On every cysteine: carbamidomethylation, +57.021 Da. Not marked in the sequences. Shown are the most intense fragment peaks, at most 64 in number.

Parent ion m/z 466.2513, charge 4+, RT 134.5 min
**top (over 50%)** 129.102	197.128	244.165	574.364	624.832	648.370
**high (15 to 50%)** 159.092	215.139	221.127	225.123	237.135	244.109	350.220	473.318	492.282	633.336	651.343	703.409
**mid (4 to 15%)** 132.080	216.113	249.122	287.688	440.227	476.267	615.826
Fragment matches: 473.318 = y4, 574.364 = y5 +T, 287.688 = y5++, 703.409 = y6 +E, 476.267 = y8++ +TF, 624.832 = y11++ +PAE, 129.102 = y1-H2O, 615.826 = y11-H2O++, 225.123 = b2-H2O, 215.139 = a2, 159.092 = Imm-W
Proposed sequence: ELGWKPAETFETGIRK
Match probability: 90%
PTMs: none
Calculated monoisotopic mass: 1860.9734 Da
Error: +1.4 ppm
Share of listed intensity explained: 46%
Bond coverage: 5 of 15
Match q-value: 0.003
Source protein: dTDP-glucose 4,6-dehydratase (rffG, Q88LZ1)
Taxon: Pseudomonas putida
Looks chimeric with: VHLVDSVGVFTPK (3+, m/z 466.60): 237.135 = b2, 244.165 = y2, 350.220 = b3, 492.282 = y4, 648.370 = y6, 651.343 = b6

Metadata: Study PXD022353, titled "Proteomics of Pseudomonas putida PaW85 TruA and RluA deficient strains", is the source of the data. Source organism: Pseudomonas putida KT2440. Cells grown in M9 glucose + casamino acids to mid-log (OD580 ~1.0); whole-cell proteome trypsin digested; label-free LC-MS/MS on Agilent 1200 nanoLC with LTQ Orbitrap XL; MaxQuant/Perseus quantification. Enzyme: trypsin. The mass spectrometer was LTQ Orbitrap XL.